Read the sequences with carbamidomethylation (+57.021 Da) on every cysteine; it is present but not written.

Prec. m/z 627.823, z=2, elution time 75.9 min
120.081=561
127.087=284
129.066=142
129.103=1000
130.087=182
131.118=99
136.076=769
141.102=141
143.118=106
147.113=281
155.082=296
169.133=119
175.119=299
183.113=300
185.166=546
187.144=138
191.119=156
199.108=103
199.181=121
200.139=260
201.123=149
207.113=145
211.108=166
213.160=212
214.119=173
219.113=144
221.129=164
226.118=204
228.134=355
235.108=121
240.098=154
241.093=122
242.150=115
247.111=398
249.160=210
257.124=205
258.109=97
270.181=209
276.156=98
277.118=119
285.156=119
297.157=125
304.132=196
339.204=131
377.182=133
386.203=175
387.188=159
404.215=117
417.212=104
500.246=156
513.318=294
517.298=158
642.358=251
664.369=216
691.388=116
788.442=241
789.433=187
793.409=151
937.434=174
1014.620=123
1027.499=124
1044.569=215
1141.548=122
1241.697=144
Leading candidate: LNSFEFIQEK
Match confidence: 0.99
Other contenders: none
PTMs: none; Elemental formula: C58H87N13O18; Monoisotopic mass: 1253.6292 Da; Backbone bonds with an ion: 8 of 9; Neutral mass: 1253.631 Da; Residues the ladder does not order: S3-F4
Fragment annotation: y1-H2O = 129.103 | F immonium = 120.081 | b2 = 228.134 | y1 = 147.113 | a2 = 200.139 | y5 = 664.369 | y1-NH3 = 130.087 | y3-H2O = 386.203 | b2-NH3 = 211.108 | y3-NH3 = 387.188 | y4 = 517.298 | y6 = 793.409 | b3-H2O = 297.157 | y8 = 1027.499 | y9 = 1141.548 | y3 = 404.215 | y2 = 276.156

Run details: A chain-elongating enrichment culture dominated by Clostridium kluyveri was grown in batch bioreactors with ethanol as the only substrate (or with added acetate or butyrate) to test whether the catabolic stoichiometry shifts, for example to direct ethanol-to-hexanoate conversion. Whole-cell shotgun proteomics compared biomass from the inoculum with samples taken at the start of later metabolic phases of the ethanol-only batch, each injected in technical replicate. Recorded for this sample: organism: Clostridium kluyveri-dominated enrichment culture; material: cell pellet; medium: mineral medium. Cleaved with trypsin. MS instrument: Q Exactive | fragmentation: HCD.